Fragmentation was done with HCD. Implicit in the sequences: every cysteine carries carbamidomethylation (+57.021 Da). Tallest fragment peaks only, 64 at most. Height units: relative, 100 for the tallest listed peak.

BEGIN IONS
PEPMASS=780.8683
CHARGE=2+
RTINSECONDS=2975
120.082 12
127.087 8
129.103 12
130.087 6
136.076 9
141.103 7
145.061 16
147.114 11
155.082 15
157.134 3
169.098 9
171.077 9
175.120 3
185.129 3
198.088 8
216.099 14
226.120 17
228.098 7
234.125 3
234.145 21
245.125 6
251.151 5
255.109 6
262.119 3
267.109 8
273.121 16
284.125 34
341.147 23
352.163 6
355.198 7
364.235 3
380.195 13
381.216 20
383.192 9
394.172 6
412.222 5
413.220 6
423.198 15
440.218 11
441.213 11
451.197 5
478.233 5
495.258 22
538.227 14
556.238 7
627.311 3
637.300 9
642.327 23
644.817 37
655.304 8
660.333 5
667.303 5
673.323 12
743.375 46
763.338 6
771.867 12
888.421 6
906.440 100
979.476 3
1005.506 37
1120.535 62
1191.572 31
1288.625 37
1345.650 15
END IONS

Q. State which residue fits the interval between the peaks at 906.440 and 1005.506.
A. The gap amounts to 99.066; the matching residue is valine (V) at residue mass 99.068.

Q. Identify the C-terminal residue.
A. That is lysine (K).

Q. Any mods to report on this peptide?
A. No, none.

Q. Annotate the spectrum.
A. 147.114 (y1 +K), 234.145 (y2 +S), 381.216 (y3 +F), 495.258 (y4 +N), 642.327 (y5 +F), 743.375 (y6 +T), 906.440 (y7 +Y), 1005.506 (y8 +V), 1120.535 (y9 +D), 1191.572 (y10 +A), 1288.625 (y11 +P), 644.817 (y11++), 1345.650 (y12 +G), 673.323 (y12++), 145.061 (b2 +SG), 216.099 (b3 +A), 273.121 (b4 +G), 441.213 (b6 +PA), 556.238 (b7 +D), 655.304 (b8 +V), 129.103 (y1-H2O), 130.087 (y1-NH3), 478.233 (y4-NH3), 888.421 (y7-H2O), 198.088 (b3-H2O), 255.109 (b4-H2O), 352.163 (b5-H2O), 423.198 (b6-H2O), 538.227 (b7-H2O), 637.300 (b8-H2O), 245.125 (a4), 627.311 (a8), 771.867 (p-H2O++), 127.087 (int GP-CO), 141.103 (int PA-CO), 155.082 (int GP), 169.098 (int PA), 226.120 (int AGP), 234.125 (int FN-CO), 262.119 (int FN), 284.125 (int PAD), 341.147 (int GPAD), 383.192 (int PADV), 120.082 (immonium F), 136.076 (immonium Y)

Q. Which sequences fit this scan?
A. SGAGPADVYTFNFSK
How sure: almost certain, 99%